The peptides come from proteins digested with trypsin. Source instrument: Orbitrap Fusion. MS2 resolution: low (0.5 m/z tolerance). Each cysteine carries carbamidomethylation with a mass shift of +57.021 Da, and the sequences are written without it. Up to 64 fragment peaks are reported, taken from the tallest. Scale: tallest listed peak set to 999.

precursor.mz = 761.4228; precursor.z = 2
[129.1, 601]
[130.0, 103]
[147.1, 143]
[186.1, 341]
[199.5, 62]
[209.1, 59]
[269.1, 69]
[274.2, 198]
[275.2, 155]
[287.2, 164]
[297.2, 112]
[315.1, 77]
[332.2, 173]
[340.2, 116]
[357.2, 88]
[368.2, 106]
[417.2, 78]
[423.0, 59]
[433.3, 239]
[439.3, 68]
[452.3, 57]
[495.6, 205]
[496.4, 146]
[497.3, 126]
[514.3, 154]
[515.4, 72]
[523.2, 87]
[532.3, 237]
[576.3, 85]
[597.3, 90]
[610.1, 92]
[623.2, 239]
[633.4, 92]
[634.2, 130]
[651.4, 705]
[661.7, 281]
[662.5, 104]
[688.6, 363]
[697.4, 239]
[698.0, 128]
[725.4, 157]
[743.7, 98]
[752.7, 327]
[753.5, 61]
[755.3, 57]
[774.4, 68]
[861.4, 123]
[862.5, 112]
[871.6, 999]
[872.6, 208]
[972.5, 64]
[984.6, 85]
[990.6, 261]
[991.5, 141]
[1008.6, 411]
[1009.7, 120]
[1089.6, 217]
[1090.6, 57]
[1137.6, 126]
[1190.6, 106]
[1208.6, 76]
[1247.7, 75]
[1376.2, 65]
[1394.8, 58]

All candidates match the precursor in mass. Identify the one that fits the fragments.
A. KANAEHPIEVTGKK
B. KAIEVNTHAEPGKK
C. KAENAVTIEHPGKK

A
b and y ions with a match: 21 for A, 8 for B and 12 for C.

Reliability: 99%
Fragment annotation:
- y1-H2O, 129.1
- y1, 147.1
- y2, 275.2
- b3-NH3, 297.2
- y3-NH3, 315.1
- y3, 332.2
- a4, 357.2
- b4-NH3, 368.2
- y4, 433.3
- b5, 514.3
- y5, 532.3
- a6, 623.2
- b6-H2O, 633.4
- b6-NH3, 634.2
- b6, 651.4
- b13++ or y13-H2O++, 688.6
- y13++, 697.4
- prec-H2O++, 752.7
- y7, 774.4
- b8, 861.4
- y8, 871.6
- y8 M+1, 872.6
- b9-H2O, 972.5
- b9 or y9-H2O, 990.6
- y9, 1008.6
- y9 M+1, 1009.7
- b10, 1089.6
- b10 M+1, 1090.6
- y10, 1137.6
- b11, 1190.6
- y11, 1208.6
- b12, 1247.7